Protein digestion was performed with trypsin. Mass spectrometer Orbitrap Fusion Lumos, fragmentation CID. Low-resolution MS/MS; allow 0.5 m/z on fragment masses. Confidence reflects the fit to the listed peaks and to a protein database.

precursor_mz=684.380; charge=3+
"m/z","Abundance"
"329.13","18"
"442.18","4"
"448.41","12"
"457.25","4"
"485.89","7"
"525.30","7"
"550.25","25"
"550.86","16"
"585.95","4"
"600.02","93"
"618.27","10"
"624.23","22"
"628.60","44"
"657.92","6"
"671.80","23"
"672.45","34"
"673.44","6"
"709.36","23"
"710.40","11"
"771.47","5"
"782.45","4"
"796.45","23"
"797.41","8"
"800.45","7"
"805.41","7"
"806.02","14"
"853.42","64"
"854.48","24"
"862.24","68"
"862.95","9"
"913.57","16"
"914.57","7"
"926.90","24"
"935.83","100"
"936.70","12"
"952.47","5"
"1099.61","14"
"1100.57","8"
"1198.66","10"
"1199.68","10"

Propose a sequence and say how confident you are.
(tmt)-LLNETLGEVGSPGLLFY
Confidence in the match: 0.99

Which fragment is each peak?
b16++ = 935.83, b9++ = 600.02, b15++ = 862.24, y8+ = 853.42, b10++ = 628.60, b8++ = 550.25, y8+ 13C = 854.48, y6+ = 709.36, b11++ = 671.80, y7+ = 796.45, y2+ = 329.13, b6+ = 913.57, b8+ = 1099.61, y6+ 13C = 710.40, b9+ = 1198.66, b9+ 13C = 1199.68, b8+ 13C = 1100.57, y7+ 13C = 797.41, b6+ 13C = 914.57, b14++ = 805.41, b7++ = 485.89, b5+ = 800.45, y9+ = 952.47, y3+ = 442.18, b5-H2O+ = 782.45, b6++ = 457.25

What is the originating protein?
Importin-4 (IPO4, Q8TEX9), residues 163 to 179.

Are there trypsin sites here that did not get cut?
None were missed.

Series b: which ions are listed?
b5, b6, b7, b8, b9, b10, b11, b14, b15 and b16.